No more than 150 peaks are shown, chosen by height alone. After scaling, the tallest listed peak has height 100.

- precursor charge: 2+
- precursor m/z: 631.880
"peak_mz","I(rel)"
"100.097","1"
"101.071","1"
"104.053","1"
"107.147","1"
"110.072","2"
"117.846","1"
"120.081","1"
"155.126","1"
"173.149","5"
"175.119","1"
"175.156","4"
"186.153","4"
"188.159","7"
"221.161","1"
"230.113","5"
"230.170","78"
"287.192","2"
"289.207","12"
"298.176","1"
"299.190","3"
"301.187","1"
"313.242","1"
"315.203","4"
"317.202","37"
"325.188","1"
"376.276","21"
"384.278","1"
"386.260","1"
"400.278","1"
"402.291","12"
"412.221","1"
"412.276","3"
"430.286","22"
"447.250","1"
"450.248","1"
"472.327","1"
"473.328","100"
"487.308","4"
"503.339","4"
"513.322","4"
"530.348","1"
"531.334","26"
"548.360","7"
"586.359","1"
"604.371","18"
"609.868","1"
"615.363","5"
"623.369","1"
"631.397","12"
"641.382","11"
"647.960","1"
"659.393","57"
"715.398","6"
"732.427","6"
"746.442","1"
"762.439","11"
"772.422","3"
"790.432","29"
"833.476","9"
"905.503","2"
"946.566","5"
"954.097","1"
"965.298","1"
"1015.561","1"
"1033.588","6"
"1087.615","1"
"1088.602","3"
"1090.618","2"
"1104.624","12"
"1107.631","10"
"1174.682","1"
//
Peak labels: imm(Q) (101.07), imm(M) (104.05), int. TQ (230.11), tag ion (230.17), a1 (289.21), b1 (317.20), y1 (376.28), a2 (402.29), b2-H2O (412.28), b2 (430.29), y2 (473.33), a3 (503.34), b3-H2O (513.32), b3 (531.33), y3-H2O (586.36), y3 (604.37), p-NH3++ (623.37), a4 (631.40), b4-H2O (641.38), b4 (659.39), y4-NH3 (715.40), y4 (732.43), a5 (762.44), b5-H2O (772.42), b5 (790.43), y5 (833.48), y6 (946.57)
Sequence: [TMT6plex]-SLTQMPK[TMT6plex]
Confidence: confident
PTMs: a TMT 6/10/11-plex tag on the N-terminus and a TMT 6/10/11-plex tag on K7
Explained intensity: 83%
Bonds covered: 6 of 6
Protein: Mitogen-activated protein kinase 14 (MAPK14, Q16539)
Taxon: Homo sapiens
Specificity: one end was not made by the enzyme
Residues the ladder does not order: none

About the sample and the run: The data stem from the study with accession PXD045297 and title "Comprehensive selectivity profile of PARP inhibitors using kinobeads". Species: Homo sapiens. Experimental condition: material: lysate mix of HEK293, K-562, HepG2 cells and placenta; method: kinobeads pull-down, TMT labelled. The proteins were cleaved with trypsin.